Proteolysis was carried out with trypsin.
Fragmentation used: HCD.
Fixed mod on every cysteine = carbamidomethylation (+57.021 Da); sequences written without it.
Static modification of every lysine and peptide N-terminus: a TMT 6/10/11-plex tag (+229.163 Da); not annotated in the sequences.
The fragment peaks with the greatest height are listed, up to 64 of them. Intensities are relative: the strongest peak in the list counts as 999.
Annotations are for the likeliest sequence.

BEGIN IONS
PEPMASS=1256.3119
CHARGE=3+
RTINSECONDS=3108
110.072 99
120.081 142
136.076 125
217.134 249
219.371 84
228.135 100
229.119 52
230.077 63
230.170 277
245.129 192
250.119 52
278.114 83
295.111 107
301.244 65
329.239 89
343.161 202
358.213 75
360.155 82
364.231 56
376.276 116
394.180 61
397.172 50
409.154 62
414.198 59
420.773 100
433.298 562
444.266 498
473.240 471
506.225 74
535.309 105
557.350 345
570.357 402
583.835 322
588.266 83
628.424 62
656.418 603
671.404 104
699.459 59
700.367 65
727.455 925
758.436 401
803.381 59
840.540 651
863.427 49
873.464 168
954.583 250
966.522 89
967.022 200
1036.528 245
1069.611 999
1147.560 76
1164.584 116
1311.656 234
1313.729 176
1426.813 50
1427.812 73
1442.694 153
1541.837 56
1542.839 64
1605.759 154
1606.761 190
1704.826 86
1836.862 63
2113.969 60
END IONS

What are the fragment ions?
376.276 -> y1 +K; 433.298 -> y2 +G; 570.357 -> y3 +H; 671.404 -> y4 +T; 758.436 -> y5 +S; 873.464 -> y6 +D; 1036.528 -> y7 +Y; 1164.584 -> y8 +Q; 1311.656 -> y9 +F; 1442.694 -> y10 +M; 1605.759 -> y11 +Y; 803.381 -> y11(2+); 1704.826 -> y12 +V; 329.239 -> b1 +V; 444.266 -> b2 +D; 557.350 -> b3 +I; 656.418 -> b4 +V; 727.455 -> b5 +A; 840.540 -> b6 +I; 954.583 -> b7 +N; 1069.611 -> b8 +D; 1313.729 -> b10 +PF; 1426.813 -> b11 +I; 1541.837 -> b12 +D; 1147.560 -> y8-NH3; 301.244 -> a1; 628.424 -> a4; 699.459 -> a5; 217.134 -> internal-PF-CO; 228.135 -> internal-IN; 229.119 -> internal-DI; 230.077 -> internal-ND; 245.129 -> internal-PF; 250.119 -> internal-NY-CO; 278.114 -> internal-NY; 295.111 -> internal-YM; 343.161 -> internal-IND; 358.213 -> internal-PFI; 360.155 -> internal-DPF; 394.180 -> internal-YMV; 409.154 -> internal-NYM; 414.198 -> internal-AIND; 473.240 -> internal-DPFI; 506.225 -> internal-DLNY; 700.367 -> internal-PFIDLN; 110.072 -> Imm-H; 120.081 -> Imm-F; 136.076 -> Imm-Y; 230.170 -> cleaved tag; 1427.812 -> b11 13C; 1542.839 -> b12 13C; 1606.761 -> y11 13C

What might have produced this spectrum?
1. VDIVAINDPFIDLNYMVYMFQYDSTHGK (prob. 99%)